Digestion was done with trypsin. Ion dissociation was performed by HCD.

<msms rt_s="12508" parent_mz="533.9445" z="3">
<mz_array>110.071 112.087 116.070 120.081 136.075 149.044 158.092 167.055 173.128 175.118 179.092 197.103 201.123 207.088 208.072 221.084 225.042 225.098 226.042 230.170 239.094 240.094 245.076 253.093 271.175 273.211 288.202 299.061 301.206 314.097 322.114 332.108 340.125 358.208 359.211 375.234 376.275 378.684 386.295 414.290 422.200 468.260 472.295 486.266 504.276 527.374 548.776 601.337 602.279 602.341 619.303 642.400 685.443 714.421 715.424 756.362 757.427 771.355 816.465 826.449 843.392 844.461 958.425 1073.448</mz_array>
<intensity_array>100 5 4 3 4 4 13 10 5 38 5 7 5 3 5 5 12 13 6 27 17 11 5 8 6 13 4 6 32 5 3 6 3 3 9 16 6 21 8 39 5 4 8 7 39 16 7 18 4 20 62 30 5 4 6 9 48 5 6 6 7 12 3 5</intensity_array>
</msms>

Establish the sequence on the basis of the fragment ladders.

The uncharged mass of the precursor at m/z 533.9445 (3+) is 1598.812 Da.

The y ladder begins at 19.018 (water plus a proton) and is read from the C-terminus:
y1 175.118: +156.100 = R
y2 288.202: +113.084 = L/I
y3 375.234: +87.032 = S
y4 504.276: +129.042 = E
y5 619.303: +115.027 = D
y6 756.362: +137.059 = H
y7 843.392: +87.030 = S
y8 958.425: +115.033 = D
y9 1073.448: +115.023 = D
Step from the last y ion to MH+: 526.37 = a stretch of undetermined residues

Start at 1.007 (a proton) and follow the b series from the N-terminus:
b1 301.206: +300.199 = A with the terminal +229.16
b2 414.290: +113.084 = L/I
b3 527.374: +113.084 = L/I
b4 642.400: +115.026 = D
b5 757.427: +115.027 = D
b6 844.461: +87.034 = S

So the match is [+229.1629]-ALLDDSHDESLR, and its mass works out to 1598.810 Da. The mass differences alone cannot distinguish L from I.

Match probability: 0.99
Peak labels: 175.118 y1+ | 288.202 y2+ | 375.234 y3+ | 504.276 y4+ | 619.303 y5+ | 756.362 y6+ | 378.684 y6++ | 843.392 y7+ | 422.200 y7++ | 958.425 y8+ | 1073.448 y9+ | 301.206 b1+ | 414.290 b2+ | 527.374 b3+ | 642.400 b4+ | 757.427 b5+ | 844.461 b6+ | 548.776 b8++ | 158.092 y1-NH3+ | 271.175 y2-NH3+ | 358.208 y3-NH3+ | 486.266 y4-H2O+ | 602.279 y5-NH3+ | 826.449 b6-H2O+ | 273.211 a1+ | 386.295 a2+ | 816.465 a6+ | 173.128 internal SL-CO | 197.103 internal SH-CO | 201.123 internal SL | 207.088 internal SH-H2O | 225.098 internal SH | 245.076 internal DE | 253.093 internal HD | 314.097 internal DES-H2O | 322.114 internal DSH-H2O | 332.108 internal DES | 340.125 internal DSH | 110.071 imm(H) | 112.087 imm(R-NH3) | 230.170 intact tag